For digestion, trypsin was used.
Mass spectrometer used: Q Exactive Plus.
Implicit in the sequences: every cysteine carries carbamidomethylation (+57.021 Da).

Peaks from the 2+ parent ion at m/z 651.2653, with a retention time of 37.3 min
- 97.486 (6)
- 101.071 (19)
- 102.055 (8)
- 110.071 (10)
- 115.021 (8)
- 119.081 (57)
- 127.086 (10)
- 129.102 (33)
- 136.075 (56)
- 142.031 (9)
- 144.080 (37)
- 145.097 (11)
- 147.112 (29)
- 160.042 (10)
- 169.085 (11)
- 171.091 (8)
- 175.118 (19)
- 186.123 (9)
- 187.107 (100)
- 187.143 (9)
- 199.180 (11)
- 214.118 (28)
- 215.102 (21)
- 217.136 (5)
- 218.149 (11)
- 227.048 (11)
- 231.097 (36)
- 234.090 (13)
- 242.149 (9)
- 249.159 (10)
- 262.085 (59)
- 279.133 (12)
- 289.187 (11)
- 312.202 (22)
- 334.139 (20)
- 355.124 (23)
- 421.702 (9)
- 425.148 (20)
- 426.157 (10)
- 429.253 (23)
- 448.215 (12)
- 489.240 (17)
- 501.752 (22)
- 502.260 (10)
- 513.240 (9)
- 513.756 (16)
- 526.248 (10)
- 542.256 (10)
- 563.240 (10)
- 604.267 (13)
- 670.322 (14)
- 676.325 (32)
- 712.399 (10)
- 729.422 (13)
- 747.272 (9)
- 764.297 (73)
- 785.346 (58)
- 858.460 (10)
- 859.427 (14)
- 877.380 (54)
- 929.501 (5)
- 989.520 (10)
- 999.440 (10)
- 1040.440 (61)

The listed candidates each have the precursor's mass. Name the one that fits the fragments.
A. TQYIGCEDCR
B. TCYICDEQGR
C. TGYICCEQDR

Candidate B. The matched b and y ions number 1 for A, 8 for B and 1 for C.

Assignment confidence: very high
Ions assigned: 101.071 [Q immonium] | 102.055 [E immonium] | 136.075 [Y immonium] | 175.118 [y1] | 234.090 [a2] | 262.085 [b2] | 425.148 [b3] | 489.240 [y4] | 604.267 [y5] | 747.272 [y6-NH3] | 764.297 [y6] | 877.380 [y7] | 1040.440 [y8]